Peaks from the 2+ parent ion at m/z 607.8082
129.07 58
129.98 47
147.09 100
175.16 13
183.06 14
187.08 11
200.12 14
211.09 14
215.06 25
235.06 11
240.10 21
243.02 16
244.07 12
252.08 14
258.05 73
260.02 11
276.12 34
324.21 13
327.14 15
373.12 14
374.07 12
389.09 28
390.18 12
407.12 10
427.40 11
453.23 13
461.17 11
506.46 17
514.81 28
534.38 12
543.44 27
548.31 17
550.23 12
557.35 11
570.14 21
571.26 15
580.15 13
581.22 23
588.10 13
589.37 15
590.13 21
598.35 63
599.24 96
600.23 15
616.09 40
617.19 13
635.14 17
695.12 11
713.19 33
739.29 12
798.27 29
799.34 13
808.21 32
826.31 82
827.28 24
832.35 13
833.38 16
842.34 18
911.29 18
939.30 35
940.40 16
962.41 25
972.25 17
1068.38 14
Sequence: EY[+79.9663]AVK[+42.0106]IIEK
ID confidence: uncertain
Next best: [+42.0106]-EY[+79.9663]AVKIIEK [outside chance]
The fragments leave the site open.
Observed mass: 1213.602 Da
Ion assignments, taking the likeliest candidate:
129.07	y1-H2O+
147.09	y1+
276.12	y2+
373.12	b2+
389.09	y3+
543.44	y8++
598.35	precursor-H2O++
695.12	b5-H2O+
713.19	b5+
808.21	b6-H2O+
826.31	b6+
827.28	b6+ iso1
842.34	y7+
939.30	b7+
940.40	b7+ iso1
1068.38	b8+

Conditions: The sample derives from Mus musculus. Note that the instrument was Orbitrap Fusion Lumos. The fragment scans are low resolution (about ±0.5 m/z).